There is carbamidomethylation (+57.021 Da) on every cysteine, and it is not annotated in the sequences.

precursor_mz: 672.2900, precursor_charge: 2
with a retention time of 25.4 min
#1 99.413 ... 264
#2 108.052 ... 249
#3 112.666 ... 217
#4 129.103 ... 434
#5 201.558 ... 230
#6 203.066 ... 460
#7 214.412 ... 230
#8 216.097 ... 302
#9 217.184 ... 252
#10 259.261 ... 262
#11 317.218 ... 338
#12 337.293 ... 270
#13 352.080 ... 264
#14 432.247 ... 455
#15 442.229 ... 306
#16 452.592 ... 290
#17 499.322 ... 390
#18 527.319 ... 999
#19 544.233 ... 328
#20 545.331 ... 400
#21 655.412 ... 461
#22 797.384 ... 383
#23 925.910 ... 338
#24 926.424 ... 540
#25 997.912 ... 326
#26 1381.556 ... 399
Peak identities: 797.384: y7, 926.424: y8, 203.066: b2, 129.103: y1-H2O
Proposed peptide: SDSQESNTNAYK, probability 0.90
Modified residues: none; Chemical formula: C53H82N16O25; Observed mass: 1342.565 Da; Residues whose order the peaks leave open: S1-D2, S3-Q4, S6-K12

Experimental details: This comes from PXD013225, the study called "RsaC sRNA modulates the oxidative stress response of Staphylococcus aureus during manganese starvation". The sample material stems from Staphylococcus aureus. Recorded for this sample: material: cytoplasmic proteins; method: label-free nanoLC-MS/MS. Proteins were digested with trypsin.